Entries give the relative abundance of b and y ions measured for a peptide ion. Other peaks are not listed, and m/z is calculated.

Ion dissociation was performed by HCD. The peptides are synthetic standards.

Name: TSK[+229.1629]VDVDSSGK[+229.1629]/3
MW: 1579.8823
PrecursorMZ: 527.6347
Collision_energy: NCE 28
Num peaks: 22
189.087 11 b2
260.668 5 y3(2+)
273.676 6 b3(2+)
304.184 6 y4(2+)
323.210 8 b4(2+)
376.276 17 y1
380.724 51 b5(2+)
430.258 17 b6(2+)
433.297 100 y2
487.771 33 b7(2+)
520.329 90 y3
531.287 12 b8(2+)
546.345 38 b3
607.361 86 y4
645.413 19 b4
696.909 5 y9(2+)
722.388 97 y5
760.440 34 b5
821.457 22 y6
859.509 8 b6
936.484 9 y7
974.536 5 b7

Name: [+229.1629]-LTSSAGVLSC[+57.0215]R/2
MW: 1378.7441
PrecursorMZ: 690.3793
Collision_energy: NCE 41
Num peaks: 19
175.119 25 y1
335.150 7 y2
343.254 29 b1
422.182 8 y3
444.302 13 b2
531.334 10 b3
535.266 9 y4
618.366 18 b4
689.403 17 b5
691.356 11 y6
746.425 100 b6
762.393 12 y7
845.493 56 b7
849.425 17 y8
936.457 30 y9
958.577 19 b8
1037.504 66 y10
1045.609 8 b9
1205.640 19 b10

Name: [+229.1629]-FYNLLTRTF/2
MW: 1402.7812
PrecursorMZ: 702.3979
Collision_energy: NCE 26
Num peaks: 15
166.086 5 y1
267.134 24 y2
377.239 37 b1
524.283 16 y4
540.302 15 b2
569.335 100 b7(2+)
619.858 62 b8(2+)
637.367 16 y5
654.345 23 b3
750.451 15 y6
767.429 48 b4
864.494 29 y7
880.513 69 b5
981.561 32 b6
1027.557 68 y8

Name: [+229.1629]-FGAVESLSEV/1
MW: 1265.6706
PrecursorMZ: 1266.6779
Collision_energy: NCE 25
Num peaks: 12
377.239 21 b1
434.260 9 b2
505.297 35 b3
604.366 66 b4
663.320 2 y6
733.408 92 b5
762.388 1 y7
820.440 64 b6
890.447 3 y9
933.524 100 b7
1020.556 58 b8
1149.599 97 b9

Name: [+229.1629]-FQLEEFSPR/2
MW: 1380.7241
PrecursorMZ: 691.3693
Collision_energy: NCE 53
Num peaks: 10
175.119 54 y1
272.172 36 y2
359.204 9 y3
377.239 73 b1
505.297 100 b2
618.381 31 b3
635.315 5 y5
747.424 25 b4
764.357 1 y6
876.466 6 b5

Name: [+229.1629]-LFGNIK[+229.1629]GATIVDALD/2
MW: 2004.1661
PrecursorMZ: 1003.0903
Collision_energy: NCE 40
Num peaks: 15
247.129 6 y2
343.254 67 b1
490.323 30 b2
547.344 10 b3
594.879 23 b7(2+)
630.397 62 b8(2+)
661.387 43 b4
680.921 100 b9(2+)
737.463 29 b10(2+)
774.471 19 b5
786.997 13 b11(2+)
844.511 94 b12(2+)
880.030 5 b13(2+)
1259.788 5 b8
1360.835 5 b9

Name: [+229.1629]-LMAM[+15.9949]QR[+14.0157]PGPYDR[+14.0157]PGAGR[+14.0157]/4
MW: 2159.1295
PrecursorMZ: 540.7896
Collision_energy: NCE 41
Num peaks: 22
189.135 23 y1
236.137 19 y5(2+)
246.156 3 y2
317.193 5 y3
321.196 66 y6(2+)
343.254 24 b1
374.215 25 y4
378.709 3 y7(2+)
390.872 6 y11(3+)
447.578 2 y12(3+)
460.241 5 y8(2+)
471.267 72 y5
474.295 22 b2
490.264 8 y13(3+)
508.767 17 y9(2+)
537.278 28 y10(2+)
545.332 32 b3
572.812 8 b8(2+)
585.804 100 y11(2+)
692.367 10 b4
756.411 6 y7
760.384 3 b11(2+)

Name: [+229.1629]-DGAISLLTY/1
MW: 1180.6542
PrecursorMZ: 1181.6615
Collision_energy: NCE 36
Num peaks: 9
283.129 2 y2
345.197 16 b1
402.219 20 b2
473.256 87 b3
586.340 51 b4
673.372 100 b5
786.456 38 b6
899.540 16 b7
1000.588 2 b8

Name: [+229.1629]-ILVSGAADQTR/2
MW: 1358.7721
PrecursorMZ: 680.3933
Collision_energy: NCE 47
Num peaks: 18
175.119 100 y1
276.167 15 y2
343.254 97 b1
404.225 74 y3
456.338 58 b2
519.252 6 y4
555.407 18 b3
590.289 4 y5
642.439 9 b4
661.326 1 y6
699.460 19 b5
718.348 4 y7
770.497 8 b6
805.380 5 y8
841.534 1 b7
904.448 4 y9
956.561 3 b8
1017.532 5 y10